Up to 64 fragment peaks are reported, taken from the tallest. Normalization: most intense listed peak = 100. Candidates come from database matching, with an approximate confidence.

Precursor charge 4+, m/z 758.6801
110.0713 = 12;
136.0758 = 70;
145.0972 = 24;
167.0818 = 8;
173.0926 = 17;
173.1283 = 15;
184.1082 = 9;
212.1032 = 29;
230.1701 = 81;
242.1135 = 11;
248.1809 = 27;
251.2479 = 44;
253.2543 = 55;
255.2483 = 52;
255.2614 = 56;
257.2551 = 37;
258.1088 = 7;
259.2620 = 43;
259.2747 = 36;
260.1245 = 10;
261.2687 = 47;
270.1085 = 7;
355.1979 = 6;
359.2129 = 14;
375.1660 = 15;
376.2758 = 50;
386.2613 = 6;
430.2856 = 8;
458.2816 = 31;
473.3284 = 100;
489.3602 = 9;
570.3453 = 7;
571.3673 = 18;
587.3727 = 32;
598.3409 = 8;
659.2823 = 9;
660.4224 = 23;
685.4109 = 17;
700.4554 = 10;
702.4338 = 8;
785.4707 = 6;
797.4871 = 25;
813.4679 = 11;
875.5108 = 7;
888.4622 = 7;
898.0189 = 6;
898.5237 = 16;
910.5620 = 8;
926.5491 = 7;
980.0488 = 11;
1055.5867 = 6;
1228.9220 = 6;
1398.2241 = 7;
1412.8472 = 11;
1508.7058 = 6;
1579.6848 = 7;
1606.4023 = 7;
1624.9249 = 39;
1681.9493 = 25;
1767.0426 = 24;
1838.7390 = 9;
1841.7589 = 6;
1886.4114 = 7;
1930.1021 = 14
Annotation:
376.2758 y1 +K(tmt)
473.3284 y2 +P
587.3727 y3 +N
700.4554 y4 +L
359.2129 b1 +(tmt)-E
458.2816 b2 +V
571.3673 b3 +L
685.4109 b4 +N
813.4679 b5 +Q
926.5491 b6 +I
1055.5867 b7 +E
1412.8472 b8 +K(tmt)
1624.9249 b10 +PD
1681.9493 b11 +G
898.0189 b12²⁺ +L
570.3453 y3-NH3
980.0488 y13-H2O²⁺
430.2856 a2
785.4707 a5
270.1085 PDG internal
375.1660 YPN internal
136.0758 imm Y
230.1701 intact tag
Possible peptides:
* (tmt)-EVLNQIEK(tmt)PDGLYPNYLNPK(tmt) | high
Calculated mass: 3030.6999 Da
Mass error: -2.8 ppm
Share of listed intensity explained: 43%
Bonds covered: 15 of 19
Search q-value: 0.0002
Taxon: Mytilus galloprovincialis
Residues the ladder does not order: P9-D10, Y13-Y16

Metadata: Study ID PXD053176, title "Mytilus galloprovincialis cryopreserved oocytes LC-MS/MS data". Species: Mytilus galloprovincialis. Sample details: material: oocytes; multiplexed conditions: seawater control, DMSO 1.5 M, ethylene glycol 1.5 M, each cryoprotectant with flash freezing or monitored slow freezing; fraction: 6. The protease used was trypsin. Data were collected on LTQ Orbitrap Elite.